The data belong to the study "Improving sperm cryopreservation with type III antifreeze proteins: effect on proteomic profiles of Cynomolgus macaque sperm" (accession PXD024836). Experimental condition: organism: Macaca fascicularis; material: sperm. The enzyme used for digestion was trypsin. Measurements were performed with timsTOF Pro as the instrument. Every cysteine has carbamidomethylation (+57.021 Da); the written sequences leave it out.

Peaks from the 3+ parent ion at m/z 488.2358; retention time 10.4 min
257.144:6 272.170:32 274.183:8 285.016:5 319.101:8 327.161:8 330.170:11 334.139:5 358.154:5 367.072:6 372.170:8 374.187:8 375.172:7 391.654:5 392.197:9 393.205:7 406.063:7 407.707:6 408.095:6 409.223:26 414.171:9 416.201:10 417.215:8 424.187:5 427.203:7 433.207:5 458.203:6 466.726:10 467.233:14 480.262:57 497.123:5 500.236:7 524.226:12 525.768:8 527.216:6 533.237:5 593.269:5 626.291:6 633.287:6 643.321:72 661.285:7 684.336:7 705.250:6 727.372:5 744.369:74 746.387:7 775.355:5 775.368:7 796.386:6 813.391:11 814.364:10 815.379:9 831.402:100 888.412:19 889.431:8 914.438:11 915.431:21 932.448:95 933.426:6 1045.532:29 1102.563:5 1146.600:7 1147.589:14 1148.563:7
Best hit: VGCTLTSTYAHPR, probability 0.99
Calculated mass: 1461.7034 Da
Matched intensity: 63%
Backbone bonds with an ion: 8 of 12
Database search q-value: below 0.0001
Neutral mass: 1461.686 Da
Matched peaks: 272.17 -> y2, 319.10 -> internal-GCT, 392.20 -> y3-NH3, 409.22 -> y3, 416.20 -> y7^2+, 466.73 -> y8^2+, 480.26 -> y4, 626.29 -> y5-NH3, 643.32 -> y5, 744.37 -> y6, 813.39 -> y7-H2O, 814.36 -> y7-NH3, 831.40 -> y7, 914.44 -> y8-H2O, 915.43 -> y8-NH3, 932.45 -> y8, 1045.53 -> y9